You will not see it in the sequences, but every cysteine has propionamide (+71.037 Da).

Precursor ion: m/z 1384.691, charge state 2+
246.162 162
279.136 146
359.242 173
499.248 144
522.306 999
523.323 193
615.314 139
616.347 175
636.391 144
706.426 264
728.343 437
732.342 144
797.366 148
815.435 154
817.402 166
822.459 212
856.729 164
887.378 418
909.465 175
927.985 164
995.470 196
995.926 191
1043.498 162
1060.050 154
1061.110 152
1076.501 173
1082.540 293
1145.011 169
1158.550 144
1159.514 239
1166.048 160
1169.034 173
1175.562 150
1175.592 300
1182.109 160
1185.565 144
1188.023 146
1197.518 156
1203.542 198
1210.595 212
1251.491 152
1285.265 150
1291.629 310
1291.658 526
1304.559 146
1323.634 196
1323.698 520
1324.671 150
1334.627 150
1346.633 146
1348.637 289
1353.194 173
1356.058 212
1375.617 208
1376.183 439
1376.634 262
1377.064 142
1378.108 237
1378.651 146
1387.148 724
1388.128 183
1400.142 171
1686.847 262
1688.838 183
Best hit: VSPETVDSVIM(ox)GN(deam)VLQSSSDAIYLAR [favoured]; alternatively VSPETVDSVIM(ox)GNVLQSSSDAIYLAR with an M+1 precursor [outside chance]
Deamidation and a 13C precursor both add about 1 Da.
Neutral mass: 2767.367 Da
Assigned peaks, assuming the first:
246.162 162 n/a
279.136 146 n/a
359.242 173 y(3)
499.248 144 n/a
522.306 999 y(4)
523.323 193 n/a
615.314 139 n/a
616.347 175 n/a
636.391 144 n/a
706.426 264 y(6)
728.343 437 b(7)
732.342 144 n/a
797.366 148 b(8)-H2O
815.435 154 n/a
817.402 166 n/a
822.459 212 n/a
856.729 164 n/a
887.378 418 n/a
909.465 175 n/a
927.985 164 y(17) 2+
995.470 196 n/a
995.926 191 n/a
1043.498 162 n/a
1060.050 154 n/a
1061.110 152 n/a
1076.501 173 n/a
1082.540 293 y(10)
1145.011 169 n/a
1158.550 144 n/a
1159.514 239 n/a
1166.048 160 n/a
1169.034 173 n/a
1175.562 150 n/a
1175.592 300 n/a
1182.109 160 n/a
1185.565 144 n/a
1188.023 146 n/a
1197.518 156 n/a
1203.542 198 n/a
1210.595 212 y(11)
1251.491 152 n/a
1285.265 150 n/a
1291.629 310 y(24) 2+
1291.658 526 n/a
1304.559 146 n/a
1323.634 196 n/a
1323.698 520 y(12)
1324.671 150 n/a
1334.627 150 n/a
1346.633 146 b(13)
1348.637 289 n/a
1353.194 173 n/a
1356.058 212 n/a
1375.617 208 n/a
1376.183 439 p-NH3 2+
1376.634 262 n/a
1377.064 142 n/a
1378.108 237 n/a
1378.651 146 n/a
1387.148 724 n/a
1388.128 183 n/a
1400.142 171 n/a
1686.847 262 b(16)
1688.838 183 n/a

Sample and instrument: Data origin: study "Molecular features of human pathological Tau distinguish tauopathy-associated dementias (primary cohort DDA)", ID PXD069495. Source species: Homo sapiens. Experimental condition: material: cerebral cortex; clinical group: chronic traumatic encephalopathy; extract: sarkosyl-insoluble fraction. Digested with trypsin. Note that the instrument was timsTOF Pro.